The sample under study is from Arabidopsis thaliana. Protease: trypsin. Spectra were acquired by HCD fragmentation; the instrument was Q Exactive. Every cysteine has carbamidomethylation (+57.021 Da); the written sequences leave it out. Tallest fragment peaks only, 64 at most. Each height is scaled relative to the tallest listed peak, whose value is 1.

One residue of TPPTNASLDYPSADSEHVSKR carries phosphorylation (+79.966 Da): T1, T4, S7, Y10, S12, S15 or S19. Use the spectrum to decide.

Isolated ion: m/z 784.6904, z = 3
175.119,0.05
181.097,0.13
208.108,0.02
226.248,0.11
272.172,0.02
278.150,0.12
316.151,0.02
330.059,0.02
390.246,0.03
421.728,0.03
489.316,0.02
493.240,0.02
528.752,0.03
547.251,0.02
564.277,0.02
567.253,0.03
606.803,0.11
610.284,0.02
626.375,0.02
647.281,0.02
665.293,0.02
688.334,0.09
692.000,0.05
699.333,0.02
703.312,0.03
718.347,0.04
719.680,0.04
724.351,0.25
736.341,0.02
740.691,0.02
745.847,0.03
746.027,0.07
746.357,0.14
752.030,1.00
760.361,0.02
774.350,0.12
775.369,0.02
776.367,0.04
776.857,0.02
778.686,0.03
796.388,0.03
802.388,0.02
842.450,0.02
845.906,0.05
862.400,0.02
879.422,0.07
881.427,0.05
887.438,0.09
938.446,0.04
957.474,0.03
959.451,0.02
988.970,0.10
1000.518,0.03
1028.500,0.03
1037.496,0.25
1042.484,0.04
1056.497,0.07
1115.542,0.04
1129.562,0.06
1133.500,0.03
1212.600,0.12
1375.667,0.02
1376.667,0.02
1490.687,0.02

The modification is on T1: T[Phospho]PPTNASLDYPSADSEHVSKR. Modification at T1 explains y18++ at 988.970 and y19++ at 1037.496; modification at T4 does not. Looking at y16++ at 881.427, y18++ at 988.970 and y19++ at 1037.496, the match is with T1, not with S7. There is a fit between y12++ at 688.334, y18++ at 988.970 and y19++ at 1037.496 and T1, and none between y12++ at 688.334, y18++ at 988.970 and y19++ at 1037.496 and Y10.

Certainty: 0.99
Fragment assignments: y1 (175.119), b2-H3PO4 (181.097), b3-H3PO4 (278.150), int SLD (316.151), y3 (390.246), y7++ (421.728), y4 (489.316), b5-H3PO4 (493.240), b6-H3PO4 (564.277), y11++ (606.803), y5 (626.375), y12++ (688.334), y19+++ (692.000), y20+++ (724.351), y13++ (745.847), p-H3PO4+++ (752.030), p-H2O+++ (778.686), y14++ (802.388), y7 (842.450), y15++ (845.906), b9-H3PO4 (879.422), y16++ (881.427), y17++ (938.446), y8 (957.474), y18++ (988.970), y19++ (1037.496), b10-H3PO4 (1042.484), y10 (1115.542), y11 (1212.600), y12 (1375.667), y12 M+1 (1376.667), y13 (1490.687)